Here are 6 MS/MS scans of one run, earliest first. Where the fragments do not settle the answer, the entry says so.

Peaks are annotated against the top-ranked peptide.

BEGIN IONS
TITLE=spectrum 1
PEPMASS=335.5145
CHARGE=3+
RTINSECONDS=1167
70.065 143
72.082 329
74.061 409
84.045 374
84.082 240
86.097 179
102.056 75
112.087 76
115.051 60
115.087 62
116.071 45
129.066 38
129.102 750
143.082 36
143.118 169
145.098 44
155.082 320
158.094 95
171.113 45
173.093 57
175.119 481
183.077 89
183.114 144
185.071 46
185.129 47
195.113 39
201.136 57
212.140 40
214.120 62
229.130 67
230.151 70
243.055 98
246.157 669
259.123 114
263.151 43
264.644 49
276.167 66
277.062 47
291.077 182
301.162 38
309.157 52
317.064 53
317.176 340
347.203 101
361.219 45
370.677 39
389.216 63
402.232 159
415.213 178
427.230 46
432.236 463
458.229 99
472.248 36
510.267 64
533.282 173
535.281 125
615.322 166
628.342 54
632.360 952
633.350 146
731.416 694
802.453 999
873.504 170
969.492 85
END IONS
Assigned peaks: -
Peptide call: not identified

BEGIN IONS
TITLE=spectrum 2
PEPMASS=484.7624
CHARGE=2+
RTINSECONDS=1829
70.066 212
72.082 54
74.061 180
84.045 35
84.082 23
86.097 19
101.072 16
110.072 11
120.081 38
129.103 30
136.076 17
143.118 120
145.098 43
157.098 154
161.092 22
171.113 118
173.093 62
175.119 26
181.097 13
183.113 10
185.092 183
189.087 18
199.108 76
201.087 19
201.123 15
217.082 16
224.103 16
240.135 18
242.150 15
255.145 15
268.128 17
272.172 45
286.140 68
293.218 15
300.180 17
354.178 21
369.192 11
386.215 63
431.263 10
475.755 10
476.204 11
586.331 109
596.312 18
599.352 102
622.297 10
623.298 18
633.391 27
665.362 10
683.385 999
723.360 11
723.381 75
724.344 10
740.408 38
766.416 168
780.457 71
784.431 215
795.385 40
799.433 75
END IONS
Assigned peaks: imm(P) at 70.066, imm(V) at 72.082, imm(T) at 74.061, a2 at 157.098, y1 at 175.119, internal PT-18 at 181.097, internal TV-18 at 183.113, b2 at 185.092, internal PT at 199.108, internal TV at 201.123, y2-17 at 255.145, b3-18 at 268.128, y2 at 272.172, b3 at 286.140, y3-17 at 369.192, y3 at 386.215, prec-18^2 at 475.755, y5 at 586.331, y6 at 683.385, y7-18 at 766.416, y7 at 784.431
Peptide call: SPTPTVNPR - 0.85; none of these - 0.15
Modifications: none
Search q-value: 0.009
From protein: HMG box transcription factor BBX (BBX, Q8WY36)
Further peaks fit a co-eluting peptide: AVAEPANAVK (2+), giving b2 at 171.113, b3 at 242.150, y4 at 431.263, y6 at 599.352, y8 at 799.433

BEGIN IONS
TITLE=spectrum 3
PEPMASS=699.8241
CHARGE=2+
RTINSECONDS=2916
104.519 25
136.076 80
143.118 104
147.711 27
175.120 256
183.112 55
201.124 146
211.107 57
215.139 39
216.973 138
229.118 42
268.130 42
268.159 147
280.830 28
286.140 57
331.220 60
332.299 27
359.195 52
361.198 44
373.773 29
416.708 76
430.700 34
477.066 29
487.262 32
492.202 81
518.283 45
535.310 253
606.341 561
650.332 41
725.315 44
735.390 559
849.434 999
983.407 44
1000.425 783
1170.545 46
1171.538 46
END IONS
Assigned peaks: -
Peptide call: unassigned

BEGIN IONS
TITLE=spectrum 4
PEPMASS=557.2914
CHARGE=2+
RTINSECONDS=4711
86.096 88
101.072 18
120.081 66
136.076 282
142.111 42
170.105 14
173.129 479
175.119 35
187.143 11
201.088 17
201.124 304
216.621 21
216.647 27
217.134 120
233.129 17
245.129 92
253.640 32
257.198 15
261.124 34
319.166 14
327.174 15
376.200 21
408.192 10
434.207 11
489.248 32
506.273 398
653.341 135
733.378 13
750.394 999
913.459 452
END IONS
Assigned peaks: -
Peptide call: not identified

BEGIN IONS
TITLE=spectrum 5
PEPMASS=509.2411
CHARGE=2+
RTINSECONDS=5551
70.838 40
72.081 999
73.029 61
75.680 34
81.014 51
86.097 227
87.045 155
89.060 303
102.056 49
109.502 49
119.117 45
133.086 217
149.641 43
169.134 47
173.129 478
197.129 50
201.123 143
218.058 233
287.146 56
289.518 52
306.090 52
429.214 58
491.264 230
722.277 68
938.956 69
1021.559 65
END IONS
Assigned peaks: -
Peptide call: not identified

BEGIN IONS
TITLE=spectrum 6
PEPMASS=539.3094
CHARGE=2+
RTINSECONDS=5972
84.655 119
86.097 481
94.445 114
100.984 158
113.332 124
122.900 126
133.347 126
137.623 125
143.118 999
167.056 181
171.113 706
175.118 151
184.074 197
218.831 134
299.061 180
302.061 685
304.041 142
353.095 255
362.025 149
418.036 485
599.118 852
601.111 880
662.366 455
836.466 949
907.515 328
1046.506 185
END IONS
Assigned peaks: -
Peptide call: not identified

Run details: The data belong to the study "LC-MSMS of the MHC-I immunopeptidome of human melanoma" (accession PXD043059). Source organism: Homo sapiens. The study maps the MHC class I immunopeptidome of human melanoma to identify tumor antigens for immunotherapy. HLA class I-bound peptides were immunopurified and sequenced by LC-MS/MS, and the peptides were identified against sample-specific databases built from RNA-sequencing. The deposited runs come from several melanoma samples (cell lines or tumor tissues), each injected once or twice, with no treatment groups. Sample details: extract: MHC class I immunoprecipitated peptides. Prep note: protease digestion skipped. Spectra were acquired on orbitrap.